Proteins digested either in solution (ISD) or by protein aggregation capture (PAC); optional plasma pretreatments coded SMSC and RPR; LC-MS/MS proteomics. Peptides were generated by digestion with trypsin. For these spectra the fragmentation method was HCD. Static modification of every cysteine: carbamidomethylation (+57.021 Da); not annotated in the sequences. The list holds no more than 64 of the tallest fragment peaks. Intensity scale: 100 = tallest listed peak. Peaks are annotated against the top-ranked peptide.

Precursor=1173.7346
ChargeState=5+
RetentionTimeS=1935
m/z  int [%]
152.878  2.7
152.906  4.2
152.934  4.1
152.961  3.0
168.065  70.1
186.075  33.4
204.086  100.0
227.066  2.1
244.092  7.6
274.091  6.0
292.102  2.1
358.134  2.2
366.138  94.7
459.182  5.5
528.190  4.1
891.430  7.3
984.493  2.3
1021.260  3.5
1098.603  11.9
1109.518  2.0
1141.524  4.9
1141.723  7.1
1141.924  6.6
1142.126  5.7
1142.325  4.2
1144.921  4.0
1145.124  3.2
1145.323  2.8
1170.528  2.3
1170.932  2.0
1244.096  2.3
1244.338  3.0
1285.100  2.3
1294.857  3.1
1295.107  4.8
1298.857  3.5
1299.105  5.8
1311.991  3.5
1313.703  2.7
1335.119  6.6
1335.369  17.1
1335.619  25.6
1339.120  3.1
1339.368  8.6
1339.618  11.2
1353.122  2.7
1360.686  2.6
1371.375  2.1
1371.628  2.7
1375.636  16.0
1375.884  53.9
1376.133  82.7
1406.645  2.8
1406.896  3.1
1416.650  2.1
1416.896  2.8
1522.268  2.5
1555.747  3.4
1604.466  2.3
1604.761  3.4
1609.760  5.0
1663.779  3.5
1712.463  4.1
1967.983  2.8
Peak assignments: -
Peptide: unknown
Precursor neutral mass: 5863.637 Da